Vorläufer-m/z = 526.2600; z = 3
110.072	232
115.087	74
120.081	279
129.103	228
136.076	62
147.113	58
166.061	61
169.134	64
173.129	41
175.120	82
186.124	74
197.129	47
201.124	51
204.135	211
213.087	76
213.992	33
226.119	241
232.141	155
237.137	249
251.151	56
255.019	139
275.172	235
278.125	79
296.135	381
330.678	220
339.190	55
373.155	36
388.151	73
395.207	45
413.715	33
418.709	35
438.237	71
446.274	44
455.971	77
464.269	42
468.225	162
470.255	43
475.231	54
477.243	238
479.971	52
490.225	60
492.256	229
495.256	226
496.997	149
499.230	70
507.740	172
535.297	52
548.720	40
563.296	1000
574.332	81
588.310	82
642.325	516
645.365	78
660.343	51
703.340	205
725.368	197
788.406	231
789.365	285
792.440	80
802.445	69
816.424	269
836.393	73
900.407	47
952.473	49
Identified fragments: 147.11 y1, 204.14 y2, 275.17 y3, 438.24 y4, 495.26 y5, 642.33 y6, 789.37 y7, 507.74 y9²⁺, 296.14 b3, 492.26 b5, 563.30 b6, 660.34 b7, 330.68 b7²⁺, 788.41 b8, 468.23 b9²⁺, 129.10 y1-H2O, 186.12 y2-H2O, 725.37 y7-CH4SO, 499.23 y9-NH3²⁺, 278.13 b3-H2O, 535.30 a6, 169.13 PV-CO internal, 197.13 PV internal, 226.12 PQ internal, 373.16 PQM(+15.99) internal, 110.07 immonium H, 120.08 immonium F, 136.08 immonium Y
Candidates, best first:
1. SAHPVAPQM(+15.99)FGYAGK: 0.99
Formula: C71H105N19O20S
Mass error: +4.9 ppm
Source protein: Sterol carrier protein 2 (SCP2, P22307)
Measured neutral mass: 1575.758 Da
Order not shown by the fragments: S1-H3, P4-V5

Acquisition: The sample was obtained from Homo sapiens. The peptide ions were fragmented by HCD.